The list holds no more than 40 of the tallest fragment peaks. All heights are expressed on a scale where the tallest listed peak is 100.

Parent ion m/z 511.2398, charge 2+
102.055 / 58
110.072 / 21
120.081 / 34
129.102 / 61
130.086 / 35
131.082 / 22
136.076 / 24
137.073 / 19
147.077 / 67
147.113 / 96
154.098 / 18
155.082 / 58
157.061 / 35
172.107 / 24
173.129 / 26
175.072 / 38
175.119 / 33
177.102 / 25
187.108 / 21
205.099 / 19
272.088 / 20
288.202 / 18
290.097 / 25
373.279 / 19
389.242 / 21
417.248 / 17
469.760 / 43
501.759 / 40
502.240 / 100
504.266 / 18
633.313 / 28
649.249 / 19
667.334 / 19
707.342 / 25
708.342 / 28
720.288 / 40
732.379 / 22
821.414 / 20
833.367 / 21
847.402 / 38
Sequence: SSDVEDIEK 0.99
Modifications: none
Chemical formula: C41H68N10O20
Precursor error: +3.8 ppm
Matched intensity: 50%
Cleavages seen: 6 of 8
Species: Physcomitrium patens
Observed mass: 1020.465 Da
Order not shown by the fragments: I7-E8
Fragment matches: 102.06 E immonium, 129.10 y1-H2O, 130.09 y1-NH3, 147.08 a2, 147.11 y1, 157.06 b2-H2O, 175.07 b2, 272.09 b3-H2O, 290.10 b3, 389.24 y3, 502.24 precursor-H2O²⁺, 504.27 y4, 633.31 y5, 732.38 y6, 847.40 y7

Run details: The biological material was derived from Physcomitrium patens. The sample: material: protonema; treatment: high light; time: 1 h; mixed genotypes: wild type background (plastid roGFP2 sensor line) and gr1 knockout. Protease for the digest: trypsin. The measurements used Q Exactive as the mass spectrometer and HCD for fragmentation.